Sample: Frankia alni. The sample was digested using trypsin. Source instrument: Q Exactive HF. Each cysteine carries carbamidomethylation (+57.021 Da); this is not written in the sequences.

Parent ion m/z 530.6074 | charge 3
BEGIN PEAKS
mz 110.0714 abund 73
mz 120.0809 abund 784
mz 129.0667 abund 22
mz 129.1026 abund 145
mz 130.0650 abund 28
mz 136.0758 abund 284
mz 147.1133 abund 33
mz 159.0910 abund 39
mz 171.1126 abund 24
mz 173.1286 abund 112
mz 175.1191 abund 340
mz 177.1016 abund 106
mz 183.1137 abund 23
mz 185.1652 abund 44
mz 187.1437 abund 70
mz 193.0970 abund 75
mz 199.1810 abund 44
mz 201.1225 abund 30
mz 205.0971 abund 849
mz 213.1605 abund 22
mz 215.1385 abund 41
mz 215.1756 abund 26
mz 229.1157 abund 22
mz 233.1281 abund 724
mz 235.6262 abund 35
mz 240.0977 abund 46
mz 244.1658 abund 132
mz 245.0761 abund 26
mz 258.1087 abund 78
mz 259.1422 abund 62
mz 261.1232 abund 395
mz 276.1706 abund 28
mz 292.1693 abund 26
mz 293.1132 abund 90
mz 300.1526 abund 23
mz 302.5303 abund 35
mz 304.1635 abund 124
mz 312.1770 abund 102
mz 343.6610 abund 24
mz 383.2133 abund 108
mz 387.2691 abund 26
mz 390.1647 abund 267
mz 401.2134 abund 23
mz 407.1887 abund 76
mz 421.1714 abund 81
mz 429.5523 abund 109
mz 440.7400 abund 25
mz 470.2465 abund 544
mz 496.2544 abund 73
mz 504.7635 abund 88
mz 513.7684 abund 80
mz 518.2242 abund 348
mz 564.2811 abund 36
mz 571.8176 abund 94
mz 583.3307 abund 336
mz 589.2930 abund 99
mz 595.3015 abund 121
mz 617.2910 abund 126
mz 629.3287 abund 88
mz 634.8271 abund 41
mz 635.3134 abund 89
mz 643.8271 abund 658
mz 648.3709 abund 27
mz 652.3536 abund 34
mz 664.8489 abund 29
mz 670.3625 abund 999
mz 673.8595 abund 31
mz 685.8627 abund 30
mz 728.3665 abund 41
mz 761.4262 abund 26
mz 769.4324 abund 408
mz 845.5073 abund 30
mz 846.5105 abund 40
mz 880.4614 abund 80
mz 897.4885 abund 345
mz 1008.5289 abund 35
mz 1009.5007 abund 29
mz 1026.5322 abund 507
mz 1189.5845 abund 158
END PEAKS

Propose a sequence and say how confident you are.
FGVPYEQVSLSAHR - confident, 99%

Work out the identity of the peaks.
670.3625 = y6 | 205.0971 = b2 | 120.0809 = imm F | 233.1281 = internal PY-CO | 643.8271 = y11++ | 470.2465 = y4 | 1026.5322 = y9 | 769.4324 = y7 | 261.1232 = internal PY | 518.2242 = internal PYEQ | 897.4885 = y8 | 175.1191 = y1 | 583.3307 = y5 | 136.0758 = imm Y | 390.1647 = internal PYE | 1189.5845 = y10 | 617.2910 = internal PYEQV | 304.1635 = b3 | 595.3015 = y10++ | 173.1286 = internal SL-CO | 429.5523 = y11+++ | 383.2133 = y3 | 177.1016 = a2 | 312.1770 = y2 | 293.1132 = internal YE | 635.3134 = y11-NH3++ | 504.7635 = y9-H2O++ | 421.1714 = internal YEQ | 880.4614 = y8-NH3 | 513.7684 = y9++ | 258.1087 = internal EQ | 110.0714 = imm H | 240.0977 = internal EQ-H2O | 634.8271 = y11-H2O++ | 564.2811 = b5 | 235.6262 = y4++ | 1008.5289 = y9-H2O | 652.3536 = y6-H2O | 201.1225 = internal SL | 1009.5007 = y9-NH3 | 276.1706 = a3 | 292.1693 = y5++ | 440.7400 = y8-NH3++ | 183.1137 = internal SL-H2O | 401.2134 = b4